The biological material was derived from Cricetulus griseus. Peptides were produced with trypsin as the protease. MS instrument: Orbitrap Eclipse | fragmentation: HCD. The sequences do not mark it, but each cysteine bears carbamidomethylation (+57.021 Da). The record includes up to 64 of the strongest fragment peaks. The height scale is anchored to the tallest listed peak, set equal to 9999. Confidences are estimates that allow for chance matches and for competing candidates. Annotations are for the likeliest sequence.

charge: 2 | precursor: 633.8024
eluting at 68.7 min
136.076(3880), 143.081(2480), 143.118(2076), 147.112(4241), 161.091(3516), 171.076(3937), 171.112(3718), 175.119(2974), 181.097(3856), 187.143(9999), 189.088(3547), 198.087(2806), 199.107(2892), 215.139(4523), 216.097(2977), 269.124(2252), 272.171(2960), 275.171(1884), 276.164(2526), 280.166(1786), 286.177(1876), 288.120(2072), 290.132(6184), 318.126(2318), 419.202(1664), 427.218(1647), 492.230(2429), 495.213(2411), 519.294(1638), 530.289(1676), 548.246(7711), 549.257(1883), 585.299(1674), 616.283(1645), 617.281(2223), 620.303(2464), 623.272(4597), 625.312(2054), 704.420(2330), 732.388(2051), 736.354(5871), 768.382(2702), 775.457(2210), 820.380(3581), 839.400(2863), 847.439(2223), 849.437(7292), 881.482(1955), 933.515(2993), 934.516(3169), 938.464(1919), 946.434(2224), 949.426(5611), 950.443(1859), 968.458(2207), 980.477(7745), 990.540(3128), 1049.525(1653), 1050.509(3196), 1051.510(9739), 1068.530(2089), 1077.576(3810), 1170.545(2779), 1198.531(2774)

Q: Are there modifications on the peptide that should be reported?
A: None.

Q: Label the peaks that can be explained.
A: 147.112 y1 +K, 492.230 y4 +SEE, 623.272 y5 +M, 736.354 y6 +I, 849.437 y7 +L, 980.477 y8 +M, 1051.510 y9 +A, 216.097 b3 +GAS, 198.087 b3-H2O, 269.124 b4-H2O

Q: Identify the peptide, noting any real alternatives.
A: GASAMLIMSEEK - 0.99

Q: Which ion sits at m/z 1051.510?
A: The peak at m/z 1051.510 is the ion y9, which here means the last 9 residues (AMLIMSEEK), charge 1+.

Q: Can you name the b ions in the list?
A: b3.

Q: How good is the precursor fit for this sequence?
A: The calculated m/z comes out at 633.8071, for an error of -7.3 ppm.